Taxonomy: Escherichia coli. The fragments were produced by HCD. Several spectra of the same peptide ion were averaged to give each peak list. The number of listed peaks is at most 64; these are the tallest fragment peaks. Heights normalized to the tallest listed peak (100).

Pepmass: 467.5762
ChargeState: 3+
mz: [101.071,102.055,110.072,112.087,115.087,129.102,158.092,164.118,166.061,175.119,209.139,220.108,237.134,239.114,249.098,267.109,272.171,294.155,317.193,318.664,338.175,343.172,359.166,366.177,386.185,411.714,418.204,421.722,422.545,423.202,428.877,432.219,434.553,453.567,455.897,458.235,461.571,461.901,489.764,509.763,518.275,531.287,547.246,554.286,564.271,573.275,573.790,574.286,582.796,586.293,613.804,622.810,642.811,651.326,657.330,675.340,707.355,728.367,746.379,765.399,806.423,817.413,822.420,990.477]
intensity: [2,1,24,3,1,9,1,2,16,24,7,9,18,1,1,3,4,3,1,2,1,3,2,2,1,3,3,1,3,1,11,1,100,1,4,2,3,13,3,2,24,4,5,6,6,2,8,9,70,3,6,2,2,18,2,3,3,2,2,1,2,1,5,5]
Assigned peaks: 175.119 -> y1 +R, 418.204 -> y3 +QD, 531.287 -> y4 +I, 822.420 -> y6 +PH[Carbamidomethyl], 411.714 -> y6^2, 489.764 -> y7^2 +R, 518.275 -> y8^2 +G, 582.796 -> y9^2 +E, 651.326 -> y10^2 +H, 434.553 -> y10^3, 237.134 -> b2 +VH, 366.177 -> b3 +E, 423.202 -> b4 +G, 613.804 -> b10^2, 158.092 -> y1-NH3, 707.355 -> y5-H2O, 509.763 -> y8-NH3^2, 573.790 -> y9-H2O^2, 574.286 -> y9-NH3^2, 642.811 -> y10-NH3^2, 209.139 -> a2, 461.571 -> parent-H2O^3, 461.901 -> parent-NH3^3, 239.114 -> int. HE-CO, 249.098 -> int. HE-H2O, 267.109 -> int. HE, 343.172 -> int. EGR, 101.071 -> immonium Q, 102.055 -> immonium E, 110.072 -> immonium H, 112.087 -> immonium R-NH3
Sequences that fit:
- VHEGRPH[Carbamidomethyl]IQDR (99%)
Mods: carbamidomethylation on H7; Theoretical neutral mass: 1399.7069 Da; Matched intensity: 76%; Cleavages seen: 8 of 10; Protein: Carbamoyl phosphate synthase large chain (carB, P00968); Residues whose order the peaks leave open: P6-H7, Q9-D10